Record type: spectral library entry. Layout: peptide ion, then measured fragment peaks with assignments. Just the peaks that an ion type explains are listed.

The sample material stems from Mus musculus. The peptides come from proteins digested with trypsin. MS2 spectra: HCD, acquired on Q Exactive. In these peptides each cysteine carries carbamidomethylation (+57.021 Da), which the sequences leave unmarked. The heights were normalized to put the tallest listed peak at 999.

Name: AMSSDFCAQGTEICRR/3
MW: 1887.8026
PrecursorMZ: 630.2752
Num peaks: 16
157.061 18 internal SS-H2O
175.072 18 internal SS
175.090 273 a(2)
175.119 26 y(1)
203.085 98 b(2)
510.258 25 y(8)^2+
545.775 70 y(9)^2+
625.791 112 y(10)^2+
699.325 320 y(11)^2+
756.838 143 y(12)^2+
800.354 211 y(13)^2+
834.867 49 y(14)-H2O^2+
843.871 999 y(14)^2+
874.426 28 y(7)-NH3
909.390 38 y(15)^2+
1002.487 18 y(8)-NH3
Assignment confidence: 99%

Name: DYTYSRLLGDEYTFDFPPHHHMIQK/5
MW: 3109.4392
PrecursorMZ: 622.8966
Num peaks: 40
235.107 85 internal FD-CO
237.124 204 internal YT-CO
247.109 57 internal YT-H2O
251.103 999 a(2)
257.163 49 y(2)-H2O
258.145 116 y(2)-NH3
263.103 94 internal FD
265.118 117 internal YT
275.173 77 y(2)
279.098 169 b(2)
286.142 62 internal LGD
302.101 72 internal GDE
362.137 61 b(3)-H2O
364.151 101 internal TFD
375.533 46 y(9)^3+
375.868 59 y(9)^3+ isotope
380.147 72 b(3)
388.259 50 y(3)
415.185 49 internal LGDE
465.745 68 y(7)^2+
514.269 117 y(8)^2+
554.287 66 y(9)-NH3^2+
562.794 711 y(9)^2+
583.784 66 b(10)-H2O^2+
636.328 492 y(10)^2+
648.300 147 b(11)-H2O^2+
656.362 68 y(5)
685.340 51 y(11)-NH3^2+
693.843 362 y(11)^2+
758.364 54 y(12)-H2O^2+
767.376 440 y(12)^2+
793.414 104 y(6)
817.901 232 y(13)^2+
899.425 106 b(7)
930.478 54 y(7)
1012.512 115 b(8)
1027.532 183 y(8)
1124.583 122 y(9)
1184.578 67 b(10)
1313.600 191 b(11)
Assignment confidence: 99%

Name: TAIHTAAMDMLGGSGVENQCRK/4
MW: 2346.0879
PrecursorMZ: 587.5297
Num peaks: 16
423.230 110 b(4)
456.712 73 b(9)^2+
495.744 86 y(8)^2+
524.281 48 b(5)
539.263 77 y(9)^2+
567.771 173 y(10)^2+
595.323 75 b(6)
596.281 999 y(11)^2+
652.824 300 y(12)^2+
666.362 135 b(7)
705.346 136 y(5)
718.347 72 y(13)^2+
797.389 53 b(8)
834.392 210 y(6)
912.426 472 b(9)
1043.467 166 b(10)
Assignment confidence: 99%

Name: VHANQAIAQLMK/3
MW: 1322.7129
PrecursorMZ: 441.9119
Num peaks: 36
101.072 215 imm Q
104.054 105 imm M
110.072 128 imm H
129.103 181 y(1)-H2O
130.087 147 y(1)-NH3
147.113 252 y(1)
157.134 101 internal AI-CO
185.128 77 internal AI
200.103 394 internal QA
211.612 86 b(4)^2+
217.137 87 internal LM-CO
237.135 345 b(2)
245.133 48 internal LM
267.127 145 b(5)-NH3^2+
275.641 339 b(5)^2+
278.154 286 y(2)
302.647 48 b(6)-NH3^2+
308.172 157 b(3)
311.159 75 b(6)^2+
313.188 527 internal QAI
323.146 49 internal HAN
391.238 259 y(3)
422.216 276 b(4)
426.274 76 internal IAQL
444.228 59 internal AQLM
451.206 52 internal HANQ
501.285 55 y(4)-H2O
502.273 120 y(4)-NH3
519.298 147 y(4)
550.275 700 b(5)
590.334 999 y(5)
593.317 75 a(6)
604.285 199 b(6)-NH3
621.311 528 b(6)
703.418 622 y(6)
774.454 113 y(7)
Assignment confidence: 99%

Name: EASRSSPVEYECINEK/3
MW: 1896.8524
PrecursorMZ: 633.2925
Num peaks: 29
136.076 909 imm Y
147.113 271 y(1)
258.147 141 y(2)-H2O
265.118 240 internal EY-CO
276.156 157 y(2)
293.113 195 internal EY
326.172 120 internal PVE
332.160 95 y(5)^2+
349.167 353 b(7)-H2O^2+
358.172 356 b(7)^2+
373.172 147 y(3)-NH3
390.199 450 y(3)
426.210 116 b(4)-H2O
472.228 125 b(9)^2+
478.214 169 y(7)^2+
503.284 308 y(4)
600.275 999 b(6)-H2O
618.286 557 b(6)
663.315 876 y(5)
774.347 149 y(6)-H2O
786.412 217 a(8)
792.357 674 y(6)
796.393 347 b(8)-H2O
814.407 728 b(8)
915.454 102 a(9)
925.441 380 b(9)-H2O
943.449 891 b(9)
955.420 931 y(7)
1084.465 715 y(8)
Assignment confidence: 99%

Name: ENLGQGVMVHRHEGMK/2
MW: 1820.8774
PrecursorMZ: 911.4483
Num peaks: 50
129.103 13 y(1)-H2O
147.113 16 y(1)
226.083 45 b(2)-H2O
244.093 98 b(2)
335.176 106 y(3)
339.168 37 b(3)-H2O
357.178 31 b(3)
396.190 36 b(4)-H2O
413.217 12 internal NLGQ
414.201 13 b(4)
446.209 14 y(4)-H2O
464.219 82 y(4)
542.256 14 b(5)
581.270 18 b(6)-H2O
601.276 81 y(5)
640.821 31 y(11)^2+
679.841 32 b(12)^2+
681.328 47 b(7)-NH3
696.337 30 y(12)-NH3^2+
698.342 25 b(7)
704.854 19 y(12)^2+
705.353 29 y(12)^2+ isotope
724.358 18 y(13)-H2O^2+
733.364 129 y(13)^2+
735.360 36 b(13)-H2O^2+
744.363 91 b(13)^2+
757.381 110 y(6)
763.867 36 b(14)-H2O^2+
772.877 62 b(14)^2+
789.901 106 y(14)^2+
812.372 18 b(8)-NH3
829.392 64 b(8)
837.925 12 y(15)-H2O^2+
838.395 246 b(15)^2+
846.932 107 y(15)^2+
877.411 14 y(7)-NH3
894.437 234 y(7)
902.443 999 prec-H2O^2+
928.470 12 b(9)
993.506 68 y(8)
1065.522 46 b(10)
1124.546 175 y(9)
1221.611 53 b(11)
1223.612 28 y(10)
1280.639 130 y(11)
1358.681 35 b(12)
1359.691 35 b(12) isotope
1408.706 44 y(12)
1465.723 66 y(13)
1487.730 69 b(13)
Assignment confidence: 99%